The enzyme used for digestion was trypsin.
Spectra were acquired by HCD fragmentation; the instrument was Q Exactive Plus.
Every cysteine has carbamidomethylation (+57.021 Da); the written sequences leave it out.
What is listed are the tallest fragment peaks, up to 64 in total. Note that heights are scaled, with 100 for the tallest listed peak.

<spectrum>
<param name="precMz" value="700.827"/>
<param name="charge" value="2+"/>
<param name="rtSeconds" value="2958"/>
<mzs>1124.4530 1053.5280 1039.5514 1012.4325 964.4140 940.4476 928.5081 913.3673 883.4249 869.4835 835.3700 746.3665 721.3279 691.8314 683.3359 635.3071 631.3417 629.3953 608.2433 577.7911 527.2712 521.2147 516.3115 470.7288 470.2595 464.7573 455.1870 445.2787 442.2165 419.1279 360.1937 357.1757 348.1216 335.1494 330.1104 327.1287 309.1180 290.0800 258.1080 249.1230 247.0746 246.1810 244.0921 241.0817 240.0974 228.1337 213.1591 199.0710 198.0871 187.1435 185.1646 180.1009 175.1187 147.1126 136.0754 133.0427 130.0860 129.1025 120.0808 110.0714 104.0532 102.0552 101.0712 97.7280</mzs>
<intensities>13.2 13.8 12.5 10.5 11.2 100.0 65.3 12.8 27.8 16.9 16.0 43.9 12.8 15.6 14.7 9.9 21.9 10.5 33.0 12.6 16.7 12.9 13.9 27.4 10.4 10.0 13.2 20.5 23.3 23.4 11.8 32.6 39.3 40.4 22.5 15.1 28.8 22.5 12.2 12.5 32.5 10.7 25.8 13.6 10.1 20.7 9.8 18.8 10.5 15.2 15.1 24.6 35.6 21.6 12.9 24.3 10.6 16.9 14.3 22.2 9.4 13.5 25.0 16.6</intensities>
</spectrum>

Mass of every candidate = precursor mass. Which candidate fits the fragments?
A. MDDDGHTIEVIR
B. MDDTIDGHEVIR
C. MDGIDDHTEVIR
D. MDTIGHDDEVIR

MDTIGHDDEVIR, option D. Number of matched b and y ions: 7 for A, 6 for B, 5 for C and 14 for D.

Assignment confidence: secure
What each peak is: 175.1187: y1, 516.3115: y4, 631.3417: y5, 746.3665: y6, 883.4249: y7, 442.2165: y7 2+, 940.4476: y8, 470.7288: y8 2+, 1053.5280: y9, 527.2712: y9 2+, 577.7911: y10 2+, 635.3071: y11 2+, 247.0746: b2, 348.1216: b3, 330.1104: b3-H2O, 102.0552: E immonium, 104.0532: M immonium, 110.0714: H immonium
Likely interfering peptide: EFCENLSADCR, 2+, precursor 700.78. Ions: 335.1494: y2, 521.2147: y4, 608.2433: y5, 721.3279: y6, 835.3700: y7, 964.4140: y8